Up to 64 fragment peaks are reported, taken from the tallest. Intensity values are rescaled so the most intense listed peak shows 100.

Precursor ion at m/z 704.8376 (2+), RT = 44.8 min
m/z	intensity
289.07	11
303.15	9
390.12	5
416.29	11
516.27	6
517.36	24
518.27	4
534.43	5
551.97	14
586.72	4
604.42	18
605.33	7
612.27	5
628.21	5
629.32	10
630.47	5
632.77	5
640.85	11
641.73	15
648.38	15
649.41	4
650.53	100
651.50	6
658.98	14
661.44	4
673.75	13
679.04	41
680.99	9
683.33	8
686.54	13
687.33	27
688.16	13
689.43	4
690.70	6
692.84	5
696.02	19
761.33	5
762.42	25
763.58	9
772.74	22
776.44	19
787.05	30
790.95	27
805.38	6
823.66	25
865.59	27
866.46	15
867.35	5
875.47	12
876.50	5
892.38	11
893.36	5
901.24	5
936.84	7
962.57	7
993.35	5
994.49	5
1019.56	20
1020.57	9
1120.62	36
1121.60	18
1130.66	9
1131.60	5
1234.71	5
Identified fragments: 303.15 y(2) | 416.29 y(3) | 517.36 y(4) | 648.38 y(5) | 762.42 y(6) | 875.47 y(7) | 962.57 y(8) | 1019.56 y(9) | 1120.62 y(10) | 640.85 y(11)++ | 289.07 b(2) | 390.12 b(3) | 761.33 b(7) | 892.38 b(8) | 993.35 b(9) | 1234.71 b(11) | 551.97 y(10)-H2O++ | 516.27 b(5)-H2O | 629.32 b(6)-H2O | 696.02 p-H2O++ | 518.27 y(4) M+1 | 649.41 y(5) M+1 | 763.58 y(6) M+1 | 876.50 y(7) M+1 | 893.36 b(8) M+1 | 1020.57 y(9) M+1 | 1121.60 y(10) M+1
Likeliest peptide: [+57.0215]-AC[+57.0215]TGSLNMTLQR [probable]
Modified residues: carbamidomethylation on the N-terminus and carbamidomethylation on C2
Molecular formula: C55H97N19O20S2
Theoretical neutral mass: 1407.6599 Da
Error: +0.6 ppm
Cleavages seen: 11 of 11
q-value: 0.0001
Species: Mus musculus
Order not fixed by the main ion series: none

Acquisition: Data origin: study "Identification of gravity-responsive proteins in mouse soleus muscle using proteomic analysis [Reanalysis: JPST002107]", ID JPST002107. Organism: Mus musculus. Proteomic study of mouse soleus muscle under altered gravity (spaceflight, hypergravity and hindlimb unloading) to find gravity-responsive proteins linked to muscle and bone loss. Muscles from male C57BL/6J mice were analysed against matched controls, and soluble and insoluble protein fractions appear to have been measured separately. Experimental condition: strain: C57BL/6J; material: soleus muscle; treatment: hypergravity. Protein digestion was performed with trypsin. For these measurements the instrument was LTQ Orbitrap Elite. Fragments were measured at unit resolution, so match them within 0.5 m/z.